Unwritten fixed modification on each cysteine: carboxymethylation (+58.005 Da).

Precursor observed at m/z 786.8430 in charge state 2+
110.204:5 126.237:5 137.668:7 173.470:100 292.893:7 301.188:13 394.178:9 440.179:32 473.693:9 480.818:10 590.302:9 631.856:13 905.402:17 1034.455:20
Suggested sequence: [-17.0265]-QNVDVEAEDKDGDR
Match confidence: 0.60
Other contenders: -
Precursor neutral mass: 1571.671 Da
Assigned peaks:
110.204 5 unknown
126.237 5 unknown
137.668 7 unknown
173.470 100 unknown
292.893 7 unknown
301.188 13 unknown
394.178 9 unknown
440.179 32 b4
473.693 9 unknown
480.818 10 unknown
590.302 9 unknown
631.856 13 unknown
905.402 17 y8
1034.455 20 y9

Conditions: Sample source (organism): Homo sapiens. Conditions of this sample: material: immortalized podocytes, streptavidin pulldown; treatment: BioID bait Cdc42; genotype: wild type. Digest: trypsin. Which instrument? Orbitrap Fusion.